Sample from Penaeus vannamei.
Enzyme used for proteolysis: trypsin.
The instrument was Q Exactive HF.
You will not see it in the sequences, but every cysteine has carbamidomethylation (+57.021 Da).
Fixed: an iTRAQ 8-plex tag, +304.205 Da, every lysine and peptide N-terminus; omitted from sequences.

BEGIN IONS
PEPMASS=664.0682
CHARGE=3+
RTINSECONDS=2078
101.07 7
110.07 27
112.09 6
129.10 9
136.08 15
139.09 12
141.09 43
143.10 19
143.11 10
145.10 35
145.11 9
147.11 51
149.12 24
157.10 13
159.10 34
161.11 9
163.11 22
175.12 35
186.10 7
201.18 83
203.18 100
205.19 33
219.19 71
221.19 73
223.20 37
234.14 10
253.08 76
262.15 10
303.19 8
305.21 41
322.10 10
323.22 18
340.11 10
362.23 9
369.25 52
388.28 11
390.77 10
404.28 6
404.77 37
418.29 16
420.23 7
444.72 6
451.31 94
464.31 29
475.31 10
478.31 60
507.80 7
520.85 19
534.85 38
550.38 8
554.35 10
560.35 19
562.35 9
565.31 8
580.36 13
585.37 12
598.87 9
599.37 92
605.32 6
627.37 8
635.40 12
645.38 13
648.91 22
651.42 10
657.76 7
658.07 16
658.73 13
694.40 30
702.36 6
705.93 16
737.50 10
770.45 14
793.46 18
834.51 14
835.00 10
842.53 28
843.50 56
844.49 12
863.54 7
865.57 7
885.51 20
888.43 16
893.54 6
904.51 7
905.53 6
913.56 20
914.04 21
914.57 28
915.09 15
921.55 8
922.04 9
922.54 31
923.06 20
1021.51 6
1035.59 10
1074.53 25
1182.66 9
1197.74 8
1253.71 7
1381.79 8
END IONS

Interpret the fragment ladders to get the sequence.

The 3+ precursor at m/z 664.0682 corresponds to a neutral mass of 1989.183 Da.

y series from the C-terminal end, starting value H2O + H+ (19.018):
y1 451.31: +432.29 = K(+304.21)
y2 580.36: +129.05 = E
y3 694.40: +114.04 = N
y4 793.46: +99.06 = V
y6 1035.59: +242.13 = maybe E + L/I; order not shown
y7 1182.66: +147.07 = F
y8 1253.71: +71.05 = A
Remainder from the last y ion to MH+: 736.48 = K(+304.21) with the terminal +304.21

The b ions, taken from the N-terminus, build up from a proton (1.007):
b1 737.50: +736.49 = K(+304.21) with the terminal +304.21
b(n) 1197.74: +460.24 = a stretch of undetermined residues

What the steps support is KAF(242.13 Da)VNEK; they leave the rest open.

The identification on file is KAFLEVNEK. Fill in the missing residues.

LE accounts for the 242.13 gap (calc. 242.127).
Calculated mass 1989.203 Da; observed 1989.183 Da.

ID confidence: secure, 99%
Explained peaks: 451.31 y1, 599.37 b5 2+, 478.31 b3 2+, 369.25 b1 2+, 534.85 b4 2+, 404.77 b2 2+, 694.40 y3, 648.91 b6 2+, 793.46 y4, 705.93 b7 2+, 658.07 parent-H2O 3+, 770.45 b8 2+, 580.36 y2, 737.50 b1, 1035.59 y6, 562.35 y2-H2O, 1182.66 y7, 1197.74 b5, 1253.71 y8, 904.51 y5-H2O